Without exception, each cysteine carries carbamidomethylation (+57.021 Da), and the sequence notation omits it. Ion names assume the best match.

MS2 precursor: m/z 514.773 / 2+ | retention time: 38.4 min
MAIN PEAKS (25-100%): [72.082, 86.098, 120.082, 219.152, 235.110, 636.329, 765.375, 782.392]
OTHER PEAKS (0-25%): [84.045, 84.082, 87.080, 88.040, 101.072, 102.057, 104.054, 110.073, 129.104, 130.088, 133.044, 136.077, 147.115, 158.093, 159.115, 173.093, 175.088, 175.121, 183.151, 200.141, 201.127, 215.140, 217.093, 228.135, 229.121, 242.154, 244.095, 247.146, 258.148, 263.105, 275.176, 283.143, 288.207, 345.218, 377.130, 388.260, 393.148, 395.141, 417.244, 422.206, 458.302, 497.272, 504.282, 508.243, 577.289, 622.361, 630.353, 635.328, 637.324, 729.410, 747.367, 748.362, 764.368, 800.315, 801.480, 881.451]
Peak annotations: [(147.115, "y1"), (275.176, "y2"), (388.260, "y3"), (622.361, "y5"), (782.392, "y6"), (881.451, "y7"), (247.146, "b2"), (129.104, "y1-H2O"), (130.088, "y1-NH3"), (258.148, "y2-NH3"), (764.368, "y6-H2O"), (765.375, "y6-NH3"), (219.152, "a2"), (235.110, "SF internal"), (242.154, "LQ internal"), (377.130, "CSF-H2O internal"), (395.141, "CSF internal"), (72.082, "Imm-V"), (84.045, "Imm-Q-NH3"), (84.082, "Imm-K-NH3"), (86.098, "Imm-L/I"), (101.072, "Imm-Q"), (120.082, "Imm-F"), (133.044, "Imm-C(cam)")]
Top hit: FVCSFLQK
Conf.: 99%
PTMs: only the fixed ones; Molecular formula: C48H73N11O12S; Monoisotopic mass: 1027.5161 Da; Backbone bonds with an ion: 6 of 7; Protein: Nuclear mitotic apparatus protein 1 (NUMA1, Q14980); Protein positions: 63-70; Order not shown by the fragments: S4-F5

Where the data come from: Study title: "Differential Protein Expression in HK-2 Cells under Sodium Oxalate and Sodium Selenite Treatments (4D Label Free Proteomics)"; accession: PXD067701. In terms of species, the sample is from Homo sapiens. Sample details: strain: HK-2; material: cells. Cleaved with trypsin. Which instrument and fragmentation? Q Exactive and HCD.